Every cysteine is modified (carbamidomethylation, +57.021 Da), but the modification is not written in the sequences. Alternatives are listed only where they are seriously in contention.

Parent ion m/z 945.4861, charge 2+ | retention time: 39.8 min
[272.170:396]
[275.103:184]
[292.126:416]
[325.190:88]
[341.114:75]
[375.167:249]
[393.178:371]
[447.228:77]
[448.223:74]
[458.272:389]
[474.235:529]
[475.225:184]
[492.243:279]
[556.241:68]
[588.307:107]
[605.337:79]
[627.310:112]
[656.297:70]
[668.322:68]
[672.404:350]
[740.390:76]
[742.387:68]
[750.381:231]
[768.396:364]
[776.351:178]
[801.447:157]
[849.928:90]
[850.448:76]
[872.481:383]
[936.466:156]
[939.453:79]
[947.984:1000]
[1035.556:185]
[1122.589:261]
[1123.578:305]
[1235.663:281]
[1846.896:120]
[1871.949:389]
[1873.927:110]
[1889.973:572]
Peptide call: YQTVYISYAETISVPR, very strong
Mods: none; Theoretical neutral mass: 1888.9571 Da; Mass error: +0.3 ppm; Explained intensity: 65%; Bond coverage: 11 of 15; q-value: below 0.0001; Source protein: TonB-dependent receptor (CCNA_00210, A0A0H3C4Q2); Taxon: Caulobacter vibrioides; Measured neutral mass: 1888.958 Da; Residues whose order the peaks leave open: Y1-Q2, T11-I12, S13-V14, P15-R16
Fragment matches: y2+ at 272.170, b2-NH3+ at 275.103, b2+ at 292.126, b3-H2O+ at 375.167, b3+ at 393.178, y4+ at 458.272, b4-H2O+ at 474.235, b4-NH3+ at 475.225, b4+ at 492.243, y6+ at 672.404, y13-H2O++ at 740.390, b6-H2O+ at 750.381, b6+ at 768.396, y7+ at 801.447, y8+ at 872.481, precursor-H2O++ at 936.466, y9+ at 1035.556, y10+ at 1122.589, y11+ at 1235.663, precursor+ at 1889.973

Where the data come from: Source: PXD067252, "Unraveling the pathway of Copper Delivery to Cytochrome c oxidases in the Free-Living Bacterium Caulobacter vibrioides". Species: Caulobacter vibrioides NA1000. enzyme=trypsin. Mass spectrometer used: timsTOF Pro.